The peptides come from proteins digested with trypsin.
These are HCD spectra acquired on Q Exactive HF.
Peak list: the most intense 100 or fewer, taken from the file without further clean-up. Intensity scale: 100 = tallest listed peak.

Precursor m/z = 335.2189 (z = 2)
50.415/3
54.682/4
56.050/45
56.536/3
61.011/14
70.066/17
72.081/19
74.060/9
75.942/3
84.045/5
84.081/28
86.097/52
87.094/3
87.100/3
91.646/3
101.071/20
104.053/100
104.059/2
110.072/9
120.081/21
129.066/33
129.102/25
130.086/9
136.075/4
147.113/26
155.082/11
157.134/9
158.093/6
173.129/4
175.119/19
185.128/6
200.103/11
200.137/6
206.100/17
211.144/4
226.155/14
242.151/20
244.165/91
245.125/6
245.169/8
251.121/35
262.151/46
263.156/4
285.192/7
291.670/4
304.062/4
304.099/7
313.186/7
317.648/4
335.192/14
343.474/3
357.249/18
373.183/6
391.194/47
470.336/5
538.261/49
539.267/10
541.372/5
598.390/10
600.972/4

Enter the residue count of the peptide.
Length: 7 residues.

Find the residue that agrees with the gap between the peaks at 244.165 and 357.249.
Observed 113.084, residue mass 113.084, matched to leucine or isoleucine (L/I).

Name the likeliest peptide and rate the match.
AGAIIPK 98%

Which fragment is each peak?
[(70.066, "imm. P"), (84.081, "imm. K-NH3"), (86.097, "imm. L/I"), (87.100, "imm. L/I isotope"), (101.071, "a2"), (129.066, "b2"), (129.102, "y1-H2O"), (130.086, "y1-NH3"), (147.113, "y1"), (200.103, "b3"), (226.155, "y2-H2O"), (242.151, "int. GAI"), (244.165, "y2"), (245.169, "y2 isotope"), (285.192, "a4"), (313.186, "b4"), (357.249, "y3"), (470.336, "y4"), (541.372, "y5"), (598.390, "y6")]

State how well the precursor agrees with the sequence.
The expected m/z is 335.2183, making the error +1.7 ppm.

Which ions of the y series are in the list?
y1, y2, y3, y4, y5 and y6.